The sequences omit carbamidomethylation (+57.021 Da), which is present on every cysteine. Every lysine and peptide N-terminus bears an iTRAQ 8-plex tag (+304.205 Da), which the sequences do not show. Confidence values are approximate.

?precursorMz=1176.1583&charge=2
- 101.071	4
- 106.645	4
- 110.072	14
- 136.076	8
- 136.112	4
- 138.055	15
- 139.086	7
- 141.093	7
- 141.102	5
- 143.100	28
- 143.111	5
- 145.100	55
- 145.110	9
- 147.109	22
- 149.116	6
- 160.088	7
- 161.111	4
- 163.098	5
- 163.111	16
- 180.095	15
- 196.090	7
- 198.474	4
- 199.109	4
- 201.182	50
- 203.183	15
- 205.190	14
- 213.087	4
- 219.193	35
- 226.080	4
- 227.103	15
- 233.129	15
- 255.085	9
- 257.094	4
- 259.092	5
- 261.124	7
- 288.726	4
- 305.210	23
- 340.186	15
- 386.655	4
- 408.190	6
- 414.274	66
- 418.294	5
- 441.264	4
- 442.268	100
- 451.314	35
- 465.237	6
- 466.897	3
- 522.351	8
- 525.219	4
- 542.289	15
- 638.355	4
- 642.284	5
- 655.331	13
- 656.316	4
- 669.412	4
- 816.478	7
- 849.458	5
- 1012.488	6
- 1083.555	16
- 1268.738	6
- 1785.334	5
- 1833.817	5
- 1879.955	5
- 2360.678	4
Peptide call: HPYFYAPELLFFAK (confident)
Monoisotopic mass: 2350.2975 Da; Matched intensity: 40%; Bond coverage: 8 of 13; Source protein: Albumin (ALB, P02768)
Annotated peaks: 110.07 [imm(H)]; 136.08 [imm(Y)]; 305.21 [whole tag]; 340.19 [internal PEL]; 408.19 [internal PYF]; 414.27 [a1]; 442.27 [b1]; 451.31 [y1]; 522.35 [y2]; 642.28 [internal PYFYA]; 655.33 [b8²⁺]; 669.41 [y3]; 816.48 [y4]; 849.46 [b4]; 1083.56 [b6]; 1268.74 [y8]

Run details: Sample source (organism): Homo sapiens. Protease used: trypsin. The instrument used was Q Exactive.